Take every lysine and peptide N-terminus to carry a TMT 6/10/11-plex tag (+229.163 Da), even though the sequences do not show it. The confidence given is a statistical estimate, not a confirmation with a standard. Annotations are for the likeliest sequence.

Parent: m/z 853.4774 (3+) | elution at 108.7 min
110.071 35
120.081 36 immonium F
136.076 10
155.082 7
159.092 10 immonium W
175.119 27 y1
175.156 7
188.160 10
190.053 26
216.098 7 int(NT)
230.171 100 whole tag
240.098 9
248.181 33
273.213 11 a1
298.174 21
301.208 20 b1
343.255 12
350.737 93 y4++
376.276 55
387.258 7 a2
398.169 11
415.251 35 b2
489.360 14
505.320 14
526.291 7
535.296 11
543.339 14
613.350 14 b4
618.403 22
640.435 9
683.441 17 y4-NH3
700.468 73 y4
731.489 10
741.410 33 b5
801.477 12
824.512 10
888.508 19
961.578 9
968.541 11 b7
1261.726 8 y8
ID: ANPTQLNTVEFLWDPAKR (90%)
Mods: only the fixed ones
Calculated monoisotopic mass: 2557.4059 Da
Explained intensity: 57%
Bond coverage: 8 of 17
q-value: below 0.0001
Protein match: Alpha-globin transcription factor CP2 (TFCP2, Q12800)
Species: Homo sapiens
Precursor neutral mass: 2557.410 Da
Residues the ladder does not order: P3-T4, L6-N7, T8-E10, F11-D14, P15-K17

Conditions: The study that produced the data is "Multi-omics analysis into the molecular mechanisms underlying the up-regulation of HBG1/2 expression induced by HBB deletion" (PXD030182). The sample derives from Homo sapiens. Conditions of this sample: strain: HUDEP2; material: cells; mixed conditions: wild type and HBB knockout. The sample was digested using trypsin. Run on LTQ Orbitrap, fragmented with HCD.